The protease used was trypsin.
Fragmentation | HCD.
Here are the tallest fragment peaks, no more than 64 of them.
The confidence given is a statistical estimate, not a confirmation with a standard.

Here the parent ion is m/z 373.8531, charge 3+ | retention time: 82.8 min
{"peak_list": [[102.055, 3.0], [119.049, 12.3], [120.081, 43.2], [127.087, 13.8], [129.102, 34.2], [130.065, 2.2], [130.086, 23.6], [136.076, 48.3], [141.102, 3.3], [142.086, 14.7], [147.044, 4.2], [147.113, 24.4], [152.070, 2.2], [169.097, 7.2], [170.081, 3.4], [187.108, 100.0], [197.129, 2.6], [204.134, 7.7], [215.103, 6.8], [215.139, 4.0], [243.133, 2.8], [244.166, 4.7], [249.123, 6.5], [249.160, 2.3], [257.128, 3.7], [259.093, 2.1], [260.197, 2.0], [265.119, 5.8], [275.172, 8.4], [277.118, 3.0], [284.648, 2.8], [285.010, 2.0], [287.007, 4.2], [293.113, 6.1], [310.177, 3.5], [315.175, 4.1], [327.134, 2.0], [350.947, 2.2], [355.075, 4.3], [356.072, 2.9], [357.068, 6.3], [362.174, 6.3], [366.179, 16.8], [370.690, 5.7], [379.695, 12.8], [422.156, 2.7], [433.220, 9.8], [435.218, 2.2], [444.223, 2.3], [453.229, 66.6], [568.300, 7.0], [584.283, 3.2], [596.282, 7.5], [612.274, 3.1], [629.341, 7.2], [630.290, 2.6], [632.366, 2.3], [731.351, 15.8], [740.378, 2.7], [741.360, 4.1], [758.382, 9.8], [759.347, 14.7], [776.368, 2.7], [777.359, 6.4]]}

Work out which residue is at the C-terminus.
Lysine, K.

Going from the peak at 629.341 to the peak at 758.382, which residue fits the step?
Gap of 129.041 observed, consistent with residue mass 129.043 for glutamate (E).

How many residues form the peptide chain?
8 residues long.

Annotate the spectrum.
147.11 y_1 +K; 310.18 y_2 +Y; 629.34 y_4 +RY; 315.18 y_4 2+; 758.38 y_5 +E; 379.70 y_5 2+; 453.23 y_6 2+ +F; 215.10 b_2 +DV; 362.17 b_3 +F; 129.10 y_1-H2O; 130.09 y_1-NH3; 740.38 y_5-H2O; 741.36 y_5-NH3; 370.69 y_5-H2O 2+; 444.22 y_6-H2O 2+; 630.29 b_5-NH3; 187.11 a_2; 249.12 int. FE-CO; 277.12 int. FE; 327.13 int. YY; 433.22 int. FER; 596.28 int. FERY; 612.27 int. ERYY; 102.06 Imm-E; 120.08 Imm-F; 136.08 Imm-Y

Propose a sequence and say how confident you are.
DVFERYYK [fairly confident]

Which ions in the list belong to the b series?
b2 and b3.

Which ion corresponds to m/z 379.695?
m/z 379.695: y_5 2+, the last 5 residues (ERYYK), charge 2+.

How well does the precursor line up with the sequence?
Against the calculated m/z of 373.8538, the error is -2.0 ppm.